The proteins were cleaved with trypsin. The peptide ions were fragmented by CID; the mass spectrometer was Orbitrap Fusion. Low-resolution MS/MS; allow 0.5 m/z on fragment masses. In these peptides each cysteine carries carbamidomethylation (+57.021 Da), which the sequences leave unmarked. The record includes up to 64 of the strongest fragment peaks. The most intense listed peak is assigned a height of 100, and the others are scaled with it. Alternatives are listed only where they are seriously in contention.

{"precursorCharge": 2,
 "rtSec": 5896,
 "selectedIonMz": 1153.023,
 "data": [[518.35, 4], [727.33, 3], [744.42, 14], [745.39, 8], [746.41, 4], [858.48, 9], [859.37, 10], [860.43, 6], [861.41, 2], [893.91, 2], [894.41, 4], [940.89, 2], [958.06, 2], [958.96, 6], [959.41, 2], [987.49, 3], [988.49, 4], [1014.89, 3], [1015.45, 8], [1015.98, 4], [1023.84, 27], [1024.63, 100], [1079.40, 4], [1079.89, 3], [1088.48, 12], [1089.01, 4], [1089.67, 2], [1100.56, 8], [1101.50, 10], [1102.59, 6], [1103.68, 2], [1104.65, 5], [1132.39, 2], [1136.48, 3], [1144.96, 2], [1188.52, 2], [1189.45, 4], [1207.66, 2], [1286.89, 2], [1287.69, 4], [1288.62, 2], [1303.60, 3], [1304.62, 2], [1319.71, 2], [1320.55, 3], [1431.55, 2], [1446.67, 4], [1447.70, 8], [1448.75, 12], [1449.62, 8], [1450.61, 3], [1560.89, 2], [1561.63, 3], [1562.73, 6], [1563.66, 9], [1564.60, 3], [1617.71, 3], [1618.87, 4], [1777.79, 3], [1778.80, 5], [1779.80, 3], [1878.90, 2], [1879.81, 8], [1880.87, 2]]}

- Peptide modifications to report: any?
  No, there is none to report.

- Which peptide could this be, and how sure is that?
  VCPATCGICSVLENPEKEEL
Confidence: 99%

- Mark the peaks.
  {"y4": 518.35, "y6-NH3": 727.33, "y6": 744.42, "y6 isotope": 745.39, "y7": 858.48, "b8": 859.37, "b8 isotope": 860.43, "y8": 987.49, "y18(2+)": 1023.84, "b10-H2O": 1088.48, "y9": 1100.56, "b11-NH3": 1188.52, "y12": 1446.67, "b13": 1447.70, "b14": 1561.63}

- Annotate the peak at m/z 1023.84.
  m/z: 1023.84 | Ion: y18(2+) | Description: the last 18 residues (PATCGICSVLENPEKEEL), charge 2+

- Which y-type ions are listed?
  y4, y6, y7, y8, y9, y12 and y18.

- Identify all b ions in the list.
  b8, b13 and b14.

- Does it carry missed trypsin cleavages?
  1; cleavage was missed after K17.